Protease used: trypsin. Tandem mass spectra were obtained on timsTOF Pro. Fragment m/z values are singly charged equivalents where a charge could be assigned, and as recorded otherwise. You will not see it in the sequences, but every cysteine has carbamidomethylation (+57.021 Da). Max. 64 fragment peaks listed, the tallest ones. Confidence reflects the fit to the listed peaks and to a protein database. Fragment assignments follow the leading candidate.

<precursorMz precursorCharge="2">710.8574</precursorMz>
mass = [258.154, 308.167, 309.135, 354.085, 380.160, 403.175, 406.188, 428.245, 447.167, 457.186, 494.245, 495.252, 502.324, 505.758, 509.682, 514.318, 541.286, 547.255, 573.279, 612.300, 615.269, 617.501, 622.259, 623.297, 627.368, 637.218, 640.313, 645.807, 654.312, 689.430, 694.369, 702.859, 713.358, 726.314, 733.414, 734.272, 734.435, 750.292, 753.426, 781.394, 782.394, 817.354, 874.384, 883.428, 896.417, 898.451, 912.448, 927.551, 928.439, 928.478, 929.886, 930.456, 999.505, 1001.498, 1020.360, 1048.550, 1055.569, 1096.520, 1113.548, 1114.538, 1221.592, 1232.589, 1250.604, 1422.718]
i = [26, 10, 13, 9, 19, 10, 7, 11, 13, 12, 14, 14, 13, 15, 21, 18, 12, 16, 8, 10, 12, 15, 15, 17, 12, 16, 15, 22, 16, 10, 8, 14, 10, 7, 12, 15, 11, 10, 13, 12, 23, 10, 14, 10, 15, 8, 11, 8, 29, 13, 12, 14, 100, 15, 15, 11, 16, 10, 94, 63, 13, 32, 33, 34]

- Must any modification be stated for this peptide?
  Negative.

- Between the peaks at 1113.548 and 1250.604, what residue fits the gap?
  A difference of 137.056 is observed; it matches histidine (H), residue mass 137.059.

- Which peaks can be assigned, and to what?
  y5 = 694.369, y6 +S = 781.394, y7 +F = 928.478, y8 +A = 999.505, y9 +N = 1113.548, y10 +H = 1250.604, y11(2+) +G = 654.312, b3 +LGH = 308.167, b6 +NAF = 640.313, y9-NH3 = 1096.520, y10-H2O = 1232.589, y11-NH3(2+) = 645.807, b6-NH3 = 623.297, b8-NH3 = 896.417

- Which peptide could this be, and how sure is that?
  LGHNAFSWVFSR (confident)

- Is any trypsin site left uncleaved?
  No, none.